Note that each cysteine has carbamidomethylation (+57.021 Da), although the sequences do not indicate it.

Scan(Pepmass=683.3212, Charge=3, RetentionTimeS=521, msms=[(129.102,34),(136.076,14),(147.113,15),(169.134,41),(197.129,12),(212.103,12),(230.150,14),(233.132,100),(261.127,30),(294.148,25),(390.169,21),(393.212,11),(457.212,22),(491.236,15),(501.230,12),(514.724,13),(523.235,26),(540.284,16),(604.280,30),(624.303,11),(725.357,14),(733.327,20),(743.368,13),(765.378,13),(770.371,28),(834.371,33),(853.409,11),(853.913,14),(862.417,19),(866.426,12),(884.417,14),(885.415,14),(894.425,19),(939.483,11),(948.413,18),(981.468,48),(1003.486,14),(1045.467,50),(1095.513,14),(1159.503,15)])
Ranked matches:
* M(ox)LEEKK(gg)NPNTEFYM(ox)K: 0.70
* M(ox)LEEK(gg)KNPNTEFYM(ox)K: 0.30
Observed mass: 2046.942 Da
Ions assigned (top candidate): {"129.102": "y1-H2O", "136.076": "immonium Y", "147.113": "y1", "197.129": "b2-CH4SO", "212.103": "internal NP", "230.150": "y2-CH4SO", "233.132": "a2", "261.127": "b2", "294.148": "y2", "390.169": "b3", "393.212": "y3-CH4SO", "457.212": "y3", "491.236": "y8-CH4SO²⁺", "514.724": "y8-NH3²⁺", "523.235": "y8²⁺", "540.284": "y4-CH4SO", "604.280": "y4", "733.327": "y5", "765.378": "y11²⁺", "770.371": "y6-CH4SO", "834.371": "y6", "862.417": "y13-CH4SO²⁺", "884.417": "y7-CH4SO", "885.415": "y13-H2O²⁺", "894.425": "y13²⁺", "939.483": "b7-CH4SO", "948.413": "y7", "981.468": "y8-CH4SO", "1003.486": "b7", "1045.467": "y8", "1095.513": "y9-CH4SO", "1159.503": "y9"}

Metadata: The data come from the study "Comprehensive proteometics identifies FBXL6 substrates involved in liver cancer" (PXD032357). The sample under study is from Mus musculus. Sample details: material: liver tissue; health: hepatocellular carcinoma. Proteins were subjected to digestion with trypsin. For these measurements the instrument was Orbitrap Fusion and fragmentation was done by HCD.